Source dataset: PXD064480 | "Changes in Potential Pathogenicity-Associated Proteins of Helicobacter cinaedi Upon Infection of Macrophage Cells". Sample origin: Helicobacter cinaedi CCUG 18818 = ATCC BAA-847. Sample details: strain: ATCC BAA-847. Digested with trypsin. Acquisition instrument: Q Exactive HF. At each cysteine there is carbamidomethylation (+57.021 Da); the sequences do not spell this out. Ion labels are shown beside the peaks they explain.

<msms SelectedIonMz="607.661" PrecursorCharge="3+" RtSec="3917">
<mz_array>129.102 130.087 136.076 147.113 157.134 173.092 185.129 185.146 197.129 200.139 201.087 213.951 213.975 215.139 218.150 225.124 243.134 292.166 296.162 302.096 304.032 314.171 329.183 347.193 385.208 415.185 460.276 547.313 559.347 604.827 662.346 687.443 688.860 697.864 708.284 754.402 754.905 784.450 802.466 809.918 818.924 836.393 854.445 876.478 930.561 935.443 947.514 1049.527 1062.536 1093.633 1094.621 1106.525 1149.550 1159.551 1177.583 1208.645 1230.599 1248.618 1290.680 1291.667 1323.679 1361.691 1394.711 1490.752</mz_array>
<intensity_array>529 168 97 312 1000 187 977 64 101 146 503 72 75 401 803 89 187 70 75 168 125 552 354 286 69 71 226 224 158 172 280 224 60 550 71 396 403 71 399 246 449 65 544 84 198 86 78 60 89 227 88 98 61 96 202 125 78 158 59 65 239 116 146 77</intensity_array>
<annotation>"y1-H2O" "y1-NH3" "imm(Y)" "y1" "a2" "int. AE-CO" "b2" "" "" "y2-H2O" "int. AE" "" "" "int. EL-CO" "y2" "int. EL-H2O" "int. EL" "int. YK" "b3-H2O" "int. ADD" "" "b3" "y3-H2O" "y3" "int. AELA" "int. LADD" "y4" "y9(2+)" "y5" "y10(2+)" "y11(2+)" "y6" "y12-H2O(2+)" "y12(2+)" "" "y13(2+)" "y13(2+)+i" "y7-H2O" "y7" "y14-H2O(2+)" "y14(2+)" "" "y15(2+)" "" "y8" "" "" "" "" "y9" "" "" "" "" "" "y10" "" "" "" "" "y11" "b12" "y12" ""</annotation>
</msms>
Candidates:
  IAELADDYKDKVIEAK 0.99
Chemical formula: C81H133N19O28 | Cleavages seen: 15 of 15 | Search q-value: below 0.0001 | Taxon: Helicobacter cinaedi | Stretches of unproven order: none